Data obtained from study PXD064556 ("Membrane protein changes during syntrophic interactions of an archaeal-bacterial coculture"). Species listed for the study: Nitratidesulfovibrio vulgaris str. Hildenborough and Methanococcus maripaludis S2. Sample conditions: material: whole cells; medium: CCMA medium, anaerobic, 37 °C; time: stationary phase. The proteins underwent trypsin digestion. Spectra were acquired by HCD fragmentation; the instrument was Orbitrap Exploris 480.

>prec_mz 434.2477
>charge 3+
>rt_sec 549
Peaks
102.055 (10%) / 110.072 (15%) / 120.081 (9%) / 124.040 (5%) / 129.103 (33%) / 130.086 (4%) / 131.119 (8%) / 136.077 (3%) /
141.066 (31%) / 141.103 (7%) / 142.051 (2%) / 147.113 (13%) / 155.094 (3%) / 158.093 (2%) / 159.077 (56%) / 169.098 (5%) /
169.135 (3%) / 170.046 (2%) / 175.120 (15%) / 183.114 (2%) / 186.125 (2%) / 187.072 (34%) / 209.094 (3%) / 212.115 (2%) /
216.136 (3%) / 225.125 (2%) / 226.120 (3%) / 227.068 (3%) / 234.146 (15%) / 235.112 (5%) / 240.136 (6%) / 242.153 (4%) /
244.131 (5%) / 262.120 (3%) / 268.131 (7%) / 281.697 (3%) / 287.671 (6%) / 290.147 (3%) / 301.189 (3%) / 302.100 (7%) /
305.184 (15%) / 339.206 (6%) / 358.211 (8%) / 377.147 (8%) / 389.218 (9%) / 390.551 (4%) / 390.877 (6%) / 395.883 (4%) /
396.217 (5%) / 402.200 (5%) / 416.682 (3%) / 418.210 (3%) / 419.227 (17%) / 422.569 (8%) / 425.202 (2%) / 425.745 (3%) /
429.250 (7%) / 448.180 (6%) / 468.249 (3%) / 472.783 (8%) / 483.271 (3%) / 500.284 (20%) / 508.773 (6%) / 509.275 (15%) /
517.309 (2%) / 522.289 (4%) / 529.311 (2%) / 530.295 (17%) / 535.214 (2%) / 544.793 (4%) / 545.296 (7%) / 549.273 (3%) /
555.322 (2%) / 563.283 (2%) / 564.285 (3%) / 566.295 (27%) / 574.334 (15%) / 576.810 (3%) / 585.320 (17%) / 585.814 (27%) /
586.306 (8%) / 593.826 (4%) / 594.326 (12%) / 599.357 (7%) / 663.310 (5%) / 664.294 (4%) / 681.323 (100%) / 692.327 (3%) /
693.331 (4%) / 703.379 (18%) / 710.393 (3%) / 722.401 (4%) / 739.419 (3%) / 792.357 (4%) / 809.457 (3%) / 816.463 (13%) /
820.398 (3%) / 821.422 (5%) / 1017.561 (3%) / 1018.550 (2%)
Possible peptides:
  LQDKIEGKVDR	confident, 99%
Modified residues: none
Calculated monoisotopic mass: 1299.7147 Da
Mass error: +5.1 ppm
Share of listed intensity explained: 23%
Backbone bonds with an ion: 10 of 10
From protein: Isethionate sulfite-lyase (iseG, Q727N1)
Peak annotations: [(175.120, "y(1)+"), (290.147, "y(2)+"), (389.218, "y(3)+"), (517.309, "y(4)+"), (574.334, "y(5)+"), (287.671, "y(5)++"), (703.379, "y(6)+"), (816.463, "y(7)+"), (472.783, "y(8)++"), (530.295, "y(9)++"), (594.326, "y(10)++"), (242.153, "b(2)+"), (158.093, "y(1)-NH3+"), (500.284, "y(4)-NH3+"), (585.320, "y(10)-H2O++"), (585.814, "y(10)-NH3++"), (225.125, "b(2)-NH3+"), (468.249, "b(4)-NH3+"), (102.055, "E immonium")]
Likely co-fragmented peptide: GEDFNASK/2 at m/z 434.20, with y(1)+ 147.113, b(2)+ 187.072, y(2)+ 234.146, b(3)+ 302.100, y(3)+ 305.184, y(4)+ 419.227, y(5)+ 566.295, y(6)+ 681.323